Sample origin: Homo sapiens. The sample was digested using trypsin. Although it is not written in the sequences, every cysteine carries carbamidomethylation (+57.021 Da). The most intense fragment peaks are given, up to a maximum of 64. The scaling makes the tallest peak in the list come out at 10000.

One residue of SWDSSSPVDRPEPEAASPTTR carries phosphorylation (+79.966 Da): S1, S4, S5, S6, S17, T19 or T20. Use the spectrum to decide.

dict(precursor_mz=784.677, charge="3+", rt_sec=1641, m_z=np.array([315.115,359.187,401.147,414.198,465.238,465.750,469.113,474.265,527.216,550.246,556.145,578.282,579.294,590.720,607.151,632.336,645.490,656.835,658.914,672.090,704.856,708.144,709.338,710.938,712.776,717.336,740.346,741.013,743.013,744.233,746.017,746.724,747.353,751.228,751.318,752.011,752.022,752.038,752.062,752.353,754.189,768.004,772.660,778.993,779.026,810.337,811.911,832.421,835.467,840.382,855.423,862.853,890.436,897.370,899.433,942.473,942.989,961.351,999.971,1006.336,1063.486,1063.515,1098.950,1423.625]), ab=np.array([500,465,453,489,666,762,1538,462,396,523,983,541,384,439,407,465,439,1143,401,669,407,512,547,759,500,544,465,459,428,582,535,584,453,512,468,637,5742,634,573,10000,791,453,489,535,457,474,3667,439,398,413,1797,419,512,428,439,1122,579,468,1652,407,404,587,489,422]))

Position of the modification: S1. Written out: S[Phospho]WDSSSPVDRPEPEAASPTTR. It is S1, and not S4, that fits b(3) at 469.113, y(18)++ at 942.473 and y(19)++ at 999.971. Placement on S1 fits b(3) at 469.113, y(18)++ at 942.473 and y(19)++ at 999.971; placement on S5 does not. Putting the modification on S1 matches b(3) at 469.113, y(16)++ at 855.423 and y(19)++ at 999.971; putting it on S6 does not.

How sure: firm, 99%
Explained peaks:
- 465.238: y(9)++
- 469.113: b(3)
- 474.265: y(4)
- 550.246: b(10)-H3PO4++
- 556.145: b(4)
- 578.282: y(11)++
- 590.720: b(10)-NH3++
- 632.336: y(6)
- 704.856: y(13)-H2O++
- 752.022: p-H3PO4+++
- 752.353: p-H3PO4+++ M+1
- 778.993: p-NH3+++
- 811.911: y(15)++
- 832.421: y(8)
- 855.423: y(16)++
- 890.436: y(17)-NH3++
- 942.473: y(18)++
- 999.971: y(19)++